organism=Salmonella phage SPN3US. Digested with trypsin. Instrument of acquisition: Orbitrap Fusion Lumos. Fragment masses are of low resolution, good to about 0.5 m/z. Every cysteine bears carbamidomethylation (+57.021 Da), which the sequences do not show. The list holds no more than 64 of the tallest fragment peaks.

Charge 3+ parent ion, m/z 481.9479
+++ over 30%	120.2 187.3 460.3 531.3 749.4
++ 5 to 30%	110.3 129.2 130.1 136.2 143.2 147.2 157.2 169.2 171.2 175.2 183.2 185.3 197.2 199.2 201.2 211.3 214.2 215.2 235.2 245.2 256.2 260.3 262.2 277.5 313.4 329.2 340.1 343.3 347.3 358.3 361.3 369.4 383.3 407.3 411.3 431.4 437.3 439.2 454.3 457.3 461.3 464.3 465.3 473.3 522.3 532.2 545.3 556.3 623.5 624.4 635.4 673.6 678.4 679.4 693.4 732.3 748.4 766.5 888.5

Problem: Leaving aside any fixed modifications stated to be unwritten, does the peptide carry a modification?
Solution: The answer is no.

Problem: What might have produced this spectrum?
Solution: VNDKVPLFAVVSR
Estimated confidence: 99%

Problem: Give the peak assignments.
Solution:
F immonium 120.2
y4+ 460.3
y5+ 531.3
y6+ 678.4
y3+ 361.3
b7-H2O+ 748.4
y8+ 888.5
y1+ 175.2
b5+ 556.3
b12++ or b6-H2O+ 635.4
b4+ or b8++ 457.3
b7+ 766.5
y2+ 262.2
y5+ isotope 532.2
b4-H2O+ 439.2
b3+ 329.2
b2+ 214.2
y4+ isotope 461.3
y6++ 340.1
y6+ isotope 679.4
y2-NH3+ 245.2

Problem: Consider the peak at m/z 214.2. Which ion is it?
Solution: The m/z 214.2 peak is b2+, meaning the first 2 residues (VN), charge 1+.